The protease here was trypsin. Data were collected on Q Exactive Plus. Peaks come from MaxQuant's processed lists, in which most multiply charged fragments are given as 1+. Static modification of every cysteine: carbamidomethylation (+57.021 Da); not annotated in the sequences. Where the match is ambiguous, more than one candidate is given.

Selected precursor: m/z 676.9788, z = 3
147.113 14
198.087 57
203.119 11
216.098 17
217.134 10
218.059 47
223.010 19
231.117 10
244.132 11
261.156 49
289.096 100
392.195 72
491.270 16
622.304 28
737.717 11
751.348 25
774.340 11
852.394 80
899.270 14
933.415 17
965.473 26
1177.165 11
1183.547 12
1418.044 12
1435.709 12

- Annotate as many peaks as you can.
    147.113 y1+ +K
  261.156 y2+ +N
  392.195 y3+ +M
  491.270 y4+ +V
  622.304 y5+ +M
  751.348 y6+ +E
  852.394 y7+ +T
  965.473 y8+ +L
  1183.547 y10+ +SM
  218.059 b2+ +GC
  289.096 b3+ +A
  933.415 b10+
  244.132 y2-NH3+
  198.087 internal SQ-H2O
  203.119 internal MV-CO
  216.098 internal SQ
  231.117 internal MV

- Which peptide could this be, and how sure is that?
  GCAISQASASMLTEMVMNK
Confidence in the match: very high

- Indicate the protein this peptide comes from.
  SUF system FeS cluster assembly protein (nifU, A0A060HJP3), residues 61 to 79.

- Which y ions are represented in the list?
  y1, y2, y3, y4, y5, y6, y7, y8 and y10.

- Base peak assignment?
  m/z 289.096 is b3+: the first 3 residues (GCA), charge 1+.